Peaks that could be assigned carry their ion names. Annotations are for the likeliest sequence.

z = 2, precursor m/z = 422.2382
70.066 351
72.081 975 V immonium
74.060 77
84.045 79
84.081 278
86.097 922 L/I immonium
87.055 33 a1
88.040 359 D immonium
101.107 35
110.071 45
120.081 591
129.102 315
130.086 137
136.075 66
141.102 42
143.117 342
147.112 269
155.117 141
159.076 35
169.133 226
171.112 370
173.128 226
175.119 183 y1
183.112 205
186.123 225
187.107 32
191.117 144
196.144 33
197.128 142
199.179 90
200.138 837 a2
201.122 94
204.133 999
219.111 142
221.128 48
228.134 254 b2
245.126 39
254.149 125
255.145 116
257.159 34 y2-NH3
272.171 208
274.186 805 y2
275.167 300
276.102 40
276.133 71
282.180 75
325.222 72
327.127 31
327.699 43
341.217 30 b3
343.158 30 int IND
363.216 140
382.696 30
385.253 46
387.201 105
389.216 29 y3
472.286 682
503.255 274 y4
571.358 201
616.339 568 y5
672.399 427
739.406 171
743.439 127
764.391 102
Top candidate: NLINDVR
ID confidence: 99%
Calculated monoisotopic mass: 842.4610 Da
Intensity explained: 37%
Backbone bonds with an ion: 5 of 6
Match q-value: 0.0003
Protein: Uncharacterized protein YMR160W (YMR160W, Q03823)
Protein's organism: Saccharomyces cerevisiae
Residues whose order the peaks leave open: N1-L2

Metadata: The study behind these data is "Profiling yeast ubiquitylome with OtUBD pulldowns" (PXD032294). This one is from Saccharomyces cerevisiae. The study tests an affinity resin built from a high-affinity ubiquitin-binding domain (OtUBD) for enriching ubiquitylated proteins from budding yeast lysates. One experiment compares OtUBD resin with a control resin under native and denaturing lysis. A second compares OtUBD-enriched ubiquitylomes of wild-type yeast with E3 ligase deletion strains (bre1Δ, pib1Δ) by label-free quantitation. The protease used was trypsin. Run on Q Exactive.